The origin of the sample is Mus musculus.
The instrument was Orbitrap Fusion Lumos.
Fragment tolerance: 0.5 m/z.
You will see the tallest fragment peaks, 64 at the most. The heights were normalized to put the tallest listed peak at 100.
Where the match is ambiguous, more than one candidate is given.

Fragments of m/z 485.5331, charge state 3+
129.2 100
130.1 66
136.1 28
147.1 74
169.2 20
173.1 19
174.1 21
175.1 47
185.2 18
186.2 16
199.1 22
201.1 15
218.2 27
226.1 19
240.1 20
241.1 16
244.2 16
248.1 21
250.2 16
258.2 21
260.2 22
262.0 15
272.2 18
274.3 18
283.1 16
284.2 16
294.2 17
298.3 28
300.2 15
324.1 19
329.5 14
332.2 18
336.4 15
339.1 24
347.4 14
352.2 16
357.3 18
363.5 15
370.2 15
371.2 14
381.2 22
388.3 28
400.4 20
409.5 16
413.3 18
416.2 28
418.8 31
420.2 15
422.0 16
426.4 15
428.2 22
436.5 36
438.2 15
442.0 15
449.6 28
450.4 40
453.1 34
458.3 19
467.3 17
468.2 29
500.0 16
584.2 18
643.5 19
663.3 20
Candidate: S[Phospho]SCAPS[Phospho]VQM[Oxidation]KIK (confidence 0.45); or SS[Phospho]CAPS[Phospho]VQM[Oxidation]KIK (confidence 0.30); or other (confidence 0.25)
Same sequence; the site is what is uncertain.
Measured neutral mass: 1453.577 Da
What each peak is under the best match: 129.2 y1-H2O, 147.1 y1, 453.1 prec-H3PO4 3+, 298.3 b6-H3PO4 2+, 388.3 y3, 260.2 y2, 428.2 b5-H3PO4, 663.3 y5